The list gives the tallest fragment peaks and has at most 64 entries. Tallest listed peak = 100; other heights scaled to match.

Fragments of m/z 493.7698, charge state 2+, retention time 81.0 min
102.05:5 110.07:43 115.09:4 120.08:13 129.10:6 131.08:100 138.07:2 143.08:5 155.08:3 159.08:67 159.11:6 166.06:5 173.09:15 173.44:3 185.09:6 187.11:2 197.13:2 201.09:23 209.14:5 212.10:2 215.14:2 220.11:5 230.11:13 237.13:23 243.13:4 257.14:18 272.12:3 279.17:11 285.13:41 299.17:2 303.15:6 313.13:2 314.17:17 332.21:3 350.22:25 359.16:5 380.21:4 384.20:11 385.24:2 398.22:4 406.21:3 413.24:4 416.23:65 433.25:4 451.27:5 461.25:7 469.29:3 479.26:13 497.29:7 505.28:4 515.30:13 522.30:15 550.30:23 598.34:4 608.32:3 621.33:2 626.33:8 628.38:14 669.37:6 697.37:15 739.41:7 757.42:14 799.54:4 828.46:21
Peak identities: 279.17: y2 +FL | 416.23: y3 +H | 515.30: y4 +V | 628.38: y5 +L | 757.42: y6 +E | 828.46: y7 +A | 159.08: b2 +SA | 230.11: b3 +A | 359.16: b4 +E | 398.22: y3-H2O | 497.29: y4-H2O | 739.41: y6-H2O | 212.10: b3-H2O | 131.08: a2 | 115.09: AA-CO internal | 143.08: AA internal | 173.09: AE-CO internal | 201.09: AE internal | 209.14: VH-CO internal | 215.14: EL-CO internal | 237.13: VH internal | 243.13: EL internal | 257.14: HF-CO internal | 272.12: AAE internal | 285.13: HF internal | 314.17: AEL internal | 350.22: LVH internal | 384.20: VHF internal | 413.24: AELV internal | 479.26: ELVH internal | 102.05: immonium E | 110.07: immonium H | 120.08: immonium F
Possible peptides:
- SAAELVHFL: near certain
Mods: none
Elemental formula: C46H71N11O13
Bond coverage: 6 of 8
Protein: Epidermal growth factor receptor kinase substrate 8-like protein 2 (EPS8L2, Q9H6S3)
Protein positions: 339-347
Organism: Homo sapiens
Neutral mass: 985.525 Da
Residues the ladder does not order: S1-A2, F8-L9

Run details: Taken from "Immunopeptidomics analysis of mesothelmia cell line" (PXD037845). The sample originates from Homo sapiens. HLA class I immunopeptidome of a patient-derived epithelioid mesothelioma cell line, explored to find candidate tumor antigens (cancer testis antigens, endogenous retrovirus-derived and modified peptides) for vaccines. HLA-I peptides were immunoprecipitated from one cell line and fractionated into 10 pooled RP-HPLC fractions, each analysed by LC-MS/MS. No digest: the peptides were measured without adding a protease. Tandem mass spectra were obtained on Orbitrap Fusion.